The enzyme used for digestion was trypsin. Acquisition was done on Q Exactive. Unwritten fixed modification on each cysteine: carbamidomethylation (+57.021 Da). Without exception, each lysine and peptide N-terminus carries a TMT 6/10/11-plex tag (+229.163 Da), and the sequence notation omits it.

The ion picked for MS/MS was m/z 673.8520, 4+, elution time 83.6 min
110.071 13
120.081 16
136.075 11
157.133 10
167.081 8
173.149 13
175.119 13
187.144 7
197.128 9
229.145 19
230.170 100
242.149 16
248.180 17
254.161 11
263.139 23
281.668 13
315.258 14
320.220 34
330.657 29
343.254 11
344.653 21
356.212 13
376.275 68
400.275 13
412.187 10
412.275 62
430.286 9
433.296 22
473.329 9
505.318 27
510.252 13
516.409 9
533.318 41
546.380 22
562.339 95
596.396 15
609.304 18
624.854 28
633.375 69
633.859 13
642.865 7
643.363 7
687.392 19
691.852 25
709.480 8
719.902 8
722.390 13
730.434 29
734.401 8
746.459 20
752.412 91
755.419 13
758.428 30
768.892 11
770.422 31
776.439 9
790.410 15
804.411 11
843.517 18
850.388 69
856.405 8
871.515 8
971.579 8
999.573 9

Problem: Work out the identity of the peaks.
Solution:
230.170  cleaved tag
242.149  int(LQ)
254.161  int(PR)
315.258  a1
343.254  b1
376.275  y1
412.275  b2-H3PO4
505.318  y2
510.252  b2
562.339  y3
633.375  y4
691.852  b10-H3PO4++
746.459  y5
752.412  b5-H3PO4
768.892  b12-H3PO4++
804.411  b13-H3PO4++
850.388  b5

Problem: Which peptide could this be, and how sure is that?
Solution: LS[+79.9663]PQDPRPLS[+79.9663]PGALQLAGEK
Estimated confidence: 0.99

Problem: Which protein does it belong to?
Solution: Histone-lysine N-methyltransferase, H3 lysine-79 specific (DOT1L, Q8TEK3), residues 825 to 844.

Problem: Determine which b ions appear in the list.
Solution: b1, b2 and b5.

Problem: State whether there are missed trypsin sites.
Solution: No.

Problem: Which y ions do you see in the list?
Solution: y1, y2, y3, y4 and y5.